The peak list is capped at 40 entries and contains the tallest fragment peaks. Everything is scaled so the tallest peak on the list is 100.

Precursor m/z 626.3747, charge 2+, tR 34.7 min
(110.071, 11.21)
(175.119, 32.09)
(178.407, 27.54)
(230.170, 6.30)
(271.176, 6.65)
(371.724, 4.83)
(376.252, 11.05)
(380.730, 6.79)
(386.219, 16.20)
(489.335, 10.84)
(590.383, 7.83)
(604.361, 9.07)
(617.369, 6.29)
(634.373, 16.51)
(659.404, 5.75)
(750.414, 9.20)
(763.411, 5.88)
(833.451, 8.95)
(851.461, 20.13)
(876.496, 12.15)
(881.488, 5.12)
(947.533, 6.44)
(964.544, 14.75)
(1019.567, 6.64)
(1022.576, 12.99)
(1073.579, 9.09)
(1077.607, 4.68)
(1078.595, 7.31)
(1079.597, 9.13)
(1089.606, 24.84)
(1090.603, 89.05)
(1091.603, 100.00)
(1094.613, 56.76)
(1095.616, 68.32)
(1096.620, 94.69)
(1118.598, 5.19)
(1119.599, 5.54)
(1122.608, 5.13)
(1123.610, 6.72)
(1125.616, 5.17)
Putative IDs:
- [+304.2071]-ALTC[+57.0215]TLLR	99%
Formula: C48[13C]7H99N13[15N]2O15S
Bonds covered: 7 of 7
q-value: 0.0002
Observed mass: 1250.735 Da
Order not shown by the fragments: none
Fragment matches:
  175.119 y1
  271.176 y2-NH3
  376.252 b1
  489.335 b2
  590.383 b3
  617.369 prec-H2O++
  750.414 b4
  763.411 y6
  833.451 b5-H2O
  851.461 b5
  876.496 y7
  964.544 b6

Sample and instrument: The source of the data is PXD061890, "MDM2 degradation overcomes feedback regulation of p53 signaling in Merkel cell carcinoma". The biological source of the sample is Homo sapiens. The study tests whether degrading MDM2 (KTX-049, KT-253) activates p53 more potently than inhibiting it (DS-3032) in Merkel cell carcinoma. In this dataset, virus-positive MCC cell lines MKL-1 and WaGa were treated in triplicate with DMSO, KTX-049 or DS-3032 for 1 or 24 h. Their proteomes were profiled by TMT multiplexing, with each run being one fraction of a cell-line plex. The peptides come from proteins digested with trypsin. The peptide ions were fragmented by HCD; the mass spectrometer was Orbitrap Fusion Lumos.